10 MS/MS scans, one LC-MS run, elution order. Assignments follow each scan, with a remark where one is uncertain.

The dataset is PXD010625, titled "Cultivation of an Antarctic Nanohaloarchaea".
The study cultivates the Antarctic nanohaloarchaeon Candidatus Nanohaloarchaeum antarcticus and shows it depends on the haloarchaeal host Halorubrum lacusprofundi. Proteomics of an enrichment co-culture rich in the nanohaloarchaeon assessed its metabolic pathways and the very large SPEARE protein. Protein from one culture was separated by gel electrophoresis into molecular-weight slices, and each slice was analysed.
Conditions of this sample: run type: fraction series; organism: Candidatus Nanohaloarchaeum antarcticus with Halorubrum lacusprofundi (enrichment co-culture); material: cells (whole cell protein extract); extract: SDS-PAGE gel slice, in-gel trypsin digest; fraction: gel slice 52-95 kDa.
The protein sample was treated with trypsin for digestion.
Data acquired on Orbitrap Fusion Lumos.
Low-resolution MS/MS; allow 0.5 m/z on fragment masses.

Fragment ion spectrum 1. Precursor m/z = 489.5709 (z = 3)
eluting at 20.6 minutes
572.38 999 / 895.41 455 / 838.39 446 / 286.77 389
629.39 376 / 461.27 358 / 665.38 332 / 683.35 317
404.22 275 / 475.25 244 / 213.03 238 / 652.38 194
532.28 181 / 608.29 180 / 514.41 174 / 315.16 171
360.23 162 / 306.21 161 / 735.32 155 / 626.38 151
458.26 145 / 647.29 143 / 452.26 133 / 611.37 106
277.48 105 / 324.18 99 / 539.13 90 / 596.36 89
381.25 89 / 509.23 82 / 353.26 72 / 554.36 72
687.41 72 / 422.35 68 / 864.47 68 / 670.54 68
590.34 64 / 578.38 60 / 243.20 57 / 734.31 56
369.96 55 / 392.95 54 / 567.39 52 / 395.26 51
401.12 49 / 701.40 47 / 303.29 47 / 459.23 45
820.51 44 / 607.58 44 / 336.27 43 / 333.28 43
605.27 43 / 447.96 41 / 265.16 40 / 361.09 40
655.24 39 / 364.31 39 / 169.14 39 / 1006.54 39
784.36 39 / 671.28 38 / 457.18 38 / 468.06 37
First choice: no peptide assigned

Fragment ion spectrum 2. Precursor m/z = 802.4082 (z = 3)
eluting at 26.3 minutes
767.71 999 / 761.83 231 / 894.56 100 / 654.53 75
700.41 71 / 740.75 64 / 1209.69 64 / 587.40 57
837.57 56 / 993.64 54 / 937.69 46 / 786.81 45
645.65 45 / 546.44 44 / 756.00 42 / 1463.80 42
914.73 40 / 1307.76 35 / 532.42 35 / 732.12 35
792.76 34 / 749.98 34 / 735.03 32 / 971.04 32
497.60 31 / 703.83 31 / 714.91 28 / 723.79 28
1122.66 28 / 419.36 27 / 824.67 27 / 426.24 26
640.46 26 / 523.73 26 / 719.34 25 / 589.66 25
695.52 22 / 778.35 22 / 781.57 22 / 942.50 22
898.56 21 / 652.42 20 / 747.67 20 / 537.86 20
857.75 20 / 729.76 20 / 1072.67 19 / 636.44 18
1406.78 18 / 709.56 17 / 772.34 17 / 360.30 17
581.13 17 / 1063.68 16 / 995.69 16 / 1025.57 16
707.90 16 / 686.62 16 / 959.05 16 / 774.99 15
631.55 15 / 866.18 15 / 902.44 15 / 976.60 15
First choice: no confident match

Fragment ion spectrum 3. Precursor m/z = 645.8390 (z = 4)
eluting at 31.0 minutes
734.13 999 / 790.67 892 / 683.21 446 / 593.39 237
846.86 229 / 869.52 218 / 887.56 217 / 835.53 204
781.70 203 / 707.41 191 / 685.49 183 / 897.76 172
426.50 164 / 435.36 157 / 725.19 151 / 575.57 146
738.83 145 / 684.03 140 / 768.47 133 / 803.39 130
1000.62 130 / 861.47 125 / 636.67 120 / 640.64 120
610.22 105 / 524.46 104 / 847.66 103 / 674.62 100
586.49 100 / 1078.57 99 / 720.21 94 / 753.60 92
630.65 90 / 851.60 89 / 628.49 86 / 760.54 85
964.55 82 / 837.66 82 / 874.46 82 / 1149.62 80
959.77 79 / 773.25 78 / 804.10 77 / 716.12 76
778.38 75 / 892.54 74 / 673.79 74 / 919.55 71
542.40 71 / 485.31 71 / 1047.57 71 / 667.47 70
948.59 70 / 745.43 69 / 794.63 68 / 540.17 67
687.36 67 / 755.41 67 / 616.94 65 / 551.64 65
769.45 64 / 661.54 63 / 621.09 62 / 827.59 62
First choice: SLKEAGVTTLLTSEANEKNPYASR as its M+1 isotope
Probability correct: 0.99
Close rivals: none close
Chemical formula: C110H183N31O40 | Residues the ladder does not order: S1-G6, S13-E14, P20-R24
Peak annotations: 593.39 y_5 | 707.41 y_6 | 835.53 y_7 | 964.55 y_8 | 1078.57 y_9 | 1149.62 y_10 | 575.57 y_10^2+ | 683.21 y_12^2+ | 734.13 y_13^2+ | 790.67 y_14^2+ | 846.86 y_15^2+ | 897.76 y_16^2+ | 586.49 b_6 | 685.49 b_7 | 887.56 b_9 | 1000.62 b_10 | 716.12 b_14^2+ | 667.47 b_7-H2O | 768.47 b_8-H2O | 869.52 b_9-H2O

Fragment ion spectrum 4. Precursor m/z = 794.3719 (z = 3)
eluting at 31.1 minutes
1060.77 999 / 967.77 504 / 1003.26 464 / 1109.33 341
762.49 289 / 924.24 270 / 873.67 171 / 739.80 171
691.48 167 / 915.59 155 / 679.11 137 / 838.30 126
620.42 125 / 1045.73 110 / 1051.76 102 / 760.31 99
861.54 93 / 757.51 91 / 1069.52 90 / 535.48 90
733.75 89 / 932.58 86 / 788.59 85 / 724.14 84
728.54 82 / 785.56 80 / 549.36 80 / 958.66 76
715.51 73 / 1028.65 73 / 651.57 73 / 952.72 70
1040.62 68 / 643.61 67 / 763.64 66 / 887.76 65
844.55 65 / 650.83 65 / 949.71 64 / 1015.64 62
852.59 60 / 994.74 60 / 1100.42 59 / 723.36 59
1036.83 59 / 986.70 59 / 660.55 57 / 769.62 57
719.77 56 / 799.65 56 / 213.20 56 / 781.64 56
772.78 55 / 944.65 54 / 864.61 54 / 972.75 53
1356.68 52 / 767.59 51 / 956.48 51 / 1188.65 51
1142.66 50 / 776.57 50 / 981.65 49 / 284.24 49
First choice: YPDASTANDRLDEAVAAASTEGR as its M+1 isotope
Probability correct: 0.99
Close rivals: none close
Chemical formula: C97H154N30O40 | Residues the ladder does not order: N8-D12, S19-R23
Peak annotations: 549.36 y_5 | 620.42 y_6 | 691.48 y_7 | 762.49 y_8 | 861.54 y_9 | 932.58 y_10 | 838.30 y_16^2+ | 873.67 y_17^2+ | 924.24 y_18^2+ | 967.77 y_19^2+ | 1003.26 y_20^2+ | 1060.77 y_21^2+ | 1109.33 y_22^2+ | 739.80 y_22^3+ | 660.55 b_12^2+ | 760.31 b_14^2+ | 844.55 y_9-NH3 | 864.61 y_17-H2O^2+ | 958.66 y_19-H2O^2+ | 1051.76 y_21-H2O^2+ | 763.64 y_8 isotope

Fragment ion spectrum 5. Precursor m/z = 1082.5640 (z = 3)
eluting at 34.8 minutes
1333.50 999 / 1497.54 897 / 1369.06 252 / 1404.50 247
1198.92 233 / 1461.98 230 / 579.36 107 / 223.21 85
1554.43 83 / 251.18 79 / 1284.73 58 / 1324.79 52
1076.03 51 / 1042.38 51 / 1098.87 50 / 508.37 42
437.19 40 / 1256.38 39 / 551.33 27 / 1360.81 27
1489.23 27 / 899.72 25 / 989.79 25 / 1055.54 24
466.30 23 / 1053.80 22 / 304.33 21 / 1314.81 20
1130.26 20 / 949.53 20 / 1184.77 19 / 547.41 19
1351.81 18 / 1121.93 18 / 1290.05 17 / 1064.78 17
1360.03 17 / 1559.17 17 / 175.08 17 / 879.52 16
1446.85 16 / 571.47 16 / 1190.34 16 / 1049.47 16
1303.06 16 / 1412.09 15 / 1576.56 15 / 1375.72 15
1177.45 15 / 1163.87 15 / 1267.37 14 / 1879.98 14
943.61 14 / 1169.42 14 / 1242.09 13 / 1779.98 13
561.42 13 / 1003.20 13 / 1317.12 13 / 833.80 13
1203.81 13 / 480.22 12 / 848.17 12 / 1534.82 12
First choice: HIADAAPGDAELSVVLTNREQAPVLEAATER as its M+2 isotope
Probability correct: 0.80
Close rivals: HIADAAPGDAELSVVLTN[+0.9840]REQAPVLEAATER as its M+1 isotope (confidence 0.15)
A deamidated peptide is hard to tell from a heavier isotope of the unmodified one.
Peak annotations, taking the likeliest candidate: 899.72 y_16^2+ | 1042.38 y_19^2+ | 1098.87 y_20^2+ | 1198.92 y_22^2+ | 1256.38 y_23^2+ | 1333.50 y_25^2+ | 1369.06 y_26^2+ | 1404.50 y_27^2+ | 1497.54 y_29^2+ | 251.18 b_2 | 437.19 b_4 | 508.37 b_5 | 579.36 b_6 | 1130.26 b_22^2+ | 989.79 y_18-H2O^2+ | 223.21 a_2 | 551.33 a_6 | 1461.98 y_28^2+ or b_29-H2O^2+ | 1076.03 parent-H2O^3+

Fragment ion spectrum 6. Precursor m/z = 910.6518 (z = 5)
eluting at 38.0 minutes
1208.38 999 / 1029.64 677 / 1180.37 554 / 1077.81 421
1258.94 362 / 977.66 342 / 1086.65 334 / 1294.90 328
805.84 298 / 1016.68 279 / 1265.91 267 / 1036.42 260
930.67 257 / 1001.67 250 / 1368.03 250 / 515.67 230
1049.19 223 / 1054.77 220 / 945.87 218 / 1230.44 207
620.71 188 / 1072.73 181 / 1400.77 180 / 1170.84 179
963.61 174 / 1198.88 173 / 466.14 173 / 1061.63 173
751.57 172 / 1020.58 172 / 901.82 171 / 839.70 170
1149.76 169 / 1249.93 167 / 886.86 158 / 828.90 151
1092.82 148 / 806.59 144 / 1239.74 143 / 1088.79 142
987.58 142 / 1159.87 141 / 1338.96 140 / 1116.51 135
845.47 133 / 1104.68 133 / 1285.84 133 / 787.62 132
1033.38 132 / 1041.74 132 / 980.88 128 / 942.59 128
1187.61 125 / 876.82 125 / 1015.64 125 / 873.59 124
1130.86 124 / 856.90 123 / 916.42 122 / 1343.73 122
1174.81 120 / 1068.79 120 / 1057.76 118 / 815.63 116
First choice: IADIAHDHGVPLFVDNTFATPYLC[+57.0215]RPLDH[+57.0215]GADLVWESTTK
Probability correct: 0.15
Close rivals: IADIAHDHGVPLFVDNTFATPYLC[+57.0215]RPLD[+57.0215]HGADLVWESTTK (confidence 0.05); IADIAHDHGVPLFVDNTFATPYLC[+57.0215]RPLDHGAD[+57.0215]LVWESTTK (confidence 0.05); none of these (confidence 0.75)
Same sequence; the site is what is uncertain.
Peak annotations, taking the likeliest candidate: 751.57 y_6 | 963.61 y_8 | 1149.76 y_10 | 1400.77 y_12 | 1159.87 y_19^2+ | 1208.38 y_20^2+ | 1258.94 y_21^2+ | 1368.03 y_23^2+ | 873.59 b_8 | 930.67 b_9 | 1029.64 b_10 | 1239.74 b_12 | 620.71 b_12^2+ | 1116.51 b_21^2+ | 1061.63 y_9-NH3

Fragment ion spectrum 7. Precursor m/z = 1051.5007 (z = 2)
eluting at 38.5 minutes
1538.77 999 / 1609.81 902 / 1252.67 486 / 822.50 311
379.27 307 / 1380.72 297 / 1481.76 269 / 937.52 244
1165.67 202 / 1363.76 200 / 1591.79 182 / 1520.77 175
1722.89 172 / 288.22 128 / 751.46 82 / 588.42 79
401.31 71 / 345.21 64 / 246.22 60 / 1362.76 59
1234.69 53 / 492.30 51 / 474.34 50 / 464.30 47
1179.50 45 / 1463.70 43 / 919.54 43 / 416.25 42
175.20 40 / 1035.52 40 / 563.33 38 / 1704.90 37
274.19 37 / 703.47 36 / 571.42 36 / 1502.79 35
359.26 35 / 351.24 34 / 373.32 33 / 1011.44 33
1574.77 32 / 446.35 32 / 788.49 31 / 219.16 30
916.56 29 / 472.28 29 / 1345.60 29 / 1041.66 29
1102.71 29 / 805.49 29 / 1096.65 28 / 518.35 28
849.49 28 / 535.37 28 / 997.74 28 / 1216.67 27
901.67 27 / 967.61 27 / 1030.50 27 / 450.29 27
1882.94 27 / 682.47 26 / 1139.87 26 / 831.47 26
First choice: FAC[+57.0215]IAGTQSLDDAYNWIR as its M+1 isotope
Probability correct: 0.99
Close rivals: none close
Chemical formula: C93H137N25O29S | Residues the ladder does not order: F1-A2, L10-D11, N15-W16
Peak annotations: 175.20 y_1 | 288.22 y_2 | 588.42 y_4 | 751.46 y_5 | 822.50 y_6 | 937.52 y_7 | 1165.67 y_9 | 1252.67 y_10 | 1380.72 y_11 | 1481.76 y_12 | 1538.77 y_13 | 1609.81 y_14 | 1722.89 y_15 | 1882.94 y_16 | 219.16 b_2 | 379.27 b_3 | 492.30 b_4 | 563.33 b_5 | 849.49 b_8 | 571.42 y_4-NH3 | 1035.52 y_8-NH3 | 1234.69 y_10-H2O | 1362.76 y_11-H2O | 1363.76 y_11-NH3 | 1463.70 y_12-H2O | 1520.77 y_13-H2O | 1591.79 y_14-H2O | 1704.90 y_15-H2O | 703.47 b_7-H2O | 831.47 b_8-H2O | 351.24 a_3 | 464.30 a_4 | 535.37 a_5

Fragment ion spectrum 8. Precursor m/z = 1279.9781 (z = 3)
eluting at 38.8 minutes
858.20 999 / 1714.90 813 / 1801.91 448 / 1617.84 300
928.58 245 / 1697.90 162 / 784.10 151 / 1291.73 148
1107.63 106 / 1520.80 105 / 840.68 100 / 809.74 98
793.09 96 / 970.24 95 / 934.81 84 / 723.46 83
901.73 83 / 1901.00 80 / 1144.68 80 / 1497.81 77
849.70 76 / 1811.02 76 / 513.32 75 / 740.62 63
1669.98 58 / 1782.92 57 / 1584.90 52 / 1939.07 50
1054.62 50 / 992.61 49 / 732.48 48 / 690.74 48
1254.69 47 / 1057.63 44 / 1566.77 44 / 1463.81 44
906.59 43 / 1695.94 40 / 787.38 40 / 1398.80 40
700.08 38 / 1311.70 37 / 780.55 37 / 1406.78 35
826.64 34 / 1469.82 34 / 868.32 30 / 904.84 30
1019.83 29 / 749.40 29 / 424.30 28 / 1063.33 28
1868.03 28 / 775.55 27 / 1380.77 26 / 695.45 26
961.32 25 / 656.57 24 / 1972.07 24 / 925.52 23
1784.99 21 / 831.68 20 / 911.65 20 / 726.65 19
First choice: AGRVEPLSN[+0.9840]QDPGSVSIVGAVSPPGGDFSEPVTQNTLR as its M+2 isotope
Probability correct: 0.80
Close rivals: AGRVEPLSNQ[+0.9840]DPGSVSIVGAVSPPGGDFSEPVTQNTLR as its M+2 isotope (confidence 0.05)
Peak annotations, taking the likeliest candidate: 732.48 y_6 | 928.58 y_8 | 1057.63 y_9 | 1144.68 y_10 | 1291.73 y_11 | 1406.78 y_12 | 1463.81 y_13 | 1520.80 y_14 | 1617.84 y_15 | 809.74 y_15^2+ | 1714.90 y_16 | 858.20 y_16^2+ | 1801.91 y_17 | 901.73 y_17^2+ | 1901.00 y_18 | 1972.07 y_19 | 513.32 b_5 | 723.46 b_7 | 925.52 b_9 | 911.65 y_8-NH3 | 1697.90 y_16-NH3 | 1784.99 y_17-NH3 | 695.45 a_7

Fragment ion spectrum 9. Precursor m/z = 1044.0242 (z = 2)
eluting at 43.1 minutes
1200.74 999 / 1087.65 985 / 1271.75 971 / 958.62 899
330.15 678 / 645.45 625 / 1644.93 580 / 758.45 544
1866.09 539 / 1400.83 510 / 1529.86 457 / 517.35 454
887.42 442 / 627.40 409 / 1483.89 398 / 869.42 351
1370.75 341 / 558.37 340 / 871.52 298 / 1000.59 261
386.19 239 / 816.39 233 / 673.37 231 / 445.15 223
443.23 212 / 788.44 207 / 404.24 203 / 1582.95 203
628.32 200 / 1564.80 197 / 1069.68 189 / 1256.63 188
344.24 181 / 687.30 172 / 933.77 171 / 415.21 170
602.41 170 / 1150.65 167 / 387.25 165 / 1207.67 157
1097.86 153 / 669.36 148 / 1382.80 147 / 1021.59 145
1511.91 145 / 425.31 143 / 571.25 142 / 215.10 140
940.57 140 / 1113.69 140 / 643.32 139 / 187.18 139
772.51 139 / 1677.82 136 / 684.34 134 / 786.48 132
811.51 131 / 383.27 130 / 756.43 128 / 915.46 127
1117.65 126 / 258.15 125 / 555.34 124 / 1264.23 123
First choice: no reliable match

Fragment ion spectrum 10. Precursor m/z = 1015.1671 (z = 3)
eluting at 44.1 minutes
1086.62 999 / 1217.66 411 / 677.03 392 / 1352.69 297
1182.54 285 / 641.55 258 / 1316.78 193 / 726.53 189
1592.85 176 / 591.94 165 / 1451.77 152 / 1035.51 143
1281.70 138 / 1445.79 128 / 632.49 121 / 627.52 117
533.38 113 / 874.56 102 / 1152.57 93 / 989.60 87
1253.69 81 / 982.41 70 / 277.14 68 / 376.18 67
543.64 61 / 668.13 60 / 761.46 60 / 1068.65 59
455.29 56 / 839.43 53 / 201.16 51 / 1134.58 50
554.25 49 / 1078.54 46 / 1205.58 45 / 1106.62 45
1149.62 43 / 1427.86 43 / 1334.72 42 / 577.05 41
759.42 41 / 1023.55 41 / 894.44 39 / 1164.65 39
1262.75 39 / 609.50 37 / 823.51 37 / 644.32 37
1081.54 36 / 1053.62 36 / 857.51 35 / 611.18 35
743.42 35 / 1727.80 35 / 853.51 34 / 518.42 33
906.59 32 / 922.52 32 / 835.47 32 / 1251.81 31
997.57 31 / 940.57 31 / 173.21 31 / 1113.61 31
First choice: no confident match